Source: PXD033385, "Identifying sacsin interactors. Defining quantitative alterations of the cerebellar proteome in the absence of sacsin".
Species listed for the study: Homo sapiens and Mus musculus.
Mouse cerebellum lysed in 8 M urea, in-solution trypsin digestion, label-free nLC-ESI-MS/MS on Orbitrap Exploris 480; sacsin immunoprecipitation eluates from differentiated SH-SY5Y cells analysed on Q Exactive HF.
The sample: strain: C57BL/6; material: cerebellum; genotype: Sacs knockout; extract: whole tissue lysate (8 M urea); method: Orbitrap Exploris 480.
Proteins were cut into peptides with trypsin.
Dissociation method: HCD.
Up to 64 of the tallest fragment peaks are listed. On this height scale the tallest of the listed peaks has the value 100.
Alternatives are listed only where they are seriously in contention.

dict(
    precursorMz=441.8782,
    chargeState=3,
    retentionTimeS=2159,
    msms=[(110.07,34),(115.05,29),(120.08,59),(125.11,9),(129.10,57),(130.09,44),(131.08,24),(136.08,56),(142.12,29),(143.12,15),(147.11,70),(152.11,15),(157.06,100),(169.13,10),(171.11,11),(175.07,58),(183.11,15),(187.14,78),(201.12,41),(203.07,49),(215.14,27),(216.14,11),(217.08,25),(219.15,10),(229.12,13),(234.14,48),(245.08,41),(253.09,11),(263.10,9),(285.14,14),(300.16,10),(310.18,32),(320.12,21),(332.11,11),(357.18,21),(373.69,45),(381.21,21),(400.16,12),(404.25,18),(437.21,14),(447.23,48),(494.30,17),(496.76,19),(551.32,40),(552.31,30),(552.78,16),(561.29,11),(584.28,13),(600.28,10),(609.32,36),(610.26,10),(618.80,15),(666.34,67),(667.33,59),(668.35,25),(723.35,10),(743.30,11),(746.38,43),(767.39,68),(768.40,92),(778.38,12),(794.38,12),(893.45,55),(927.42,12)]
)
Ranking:
1. SDEVFHDIAYK | very strong
Calculated monoisotopic mass: 1322.6143 Da
Error: -1.1 ppm
Intensity explained: 42%
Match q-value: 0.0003
Measured neutral mass: 1322.613 Da
Specificity: one end was not made by the enzyme
Fragment assignments: immonium H = 110.07 | immonium F = 120.08 | y1-H2O = 129.10 | y1-NH3 = 130.09 | immonium Y = 136.08 | y1 = 147.11 | a2 = 175.07 | b2 = 203.07 | DIA internal = 300.16 | y2 = 310.18 | b3 = 332.11 | y6^2 = 373.69 | y3 = 381.21 | FHD internal = 400.16 | HDIA internal = 437.21 | y7^2 = 447.23 | y4 = 494.30 | y8^2 = 496.76 | y9^2 = 561.29 | y5 = 609.32 | y10^2 = 618.80 | y6 = 746.38 | y7 = 893.45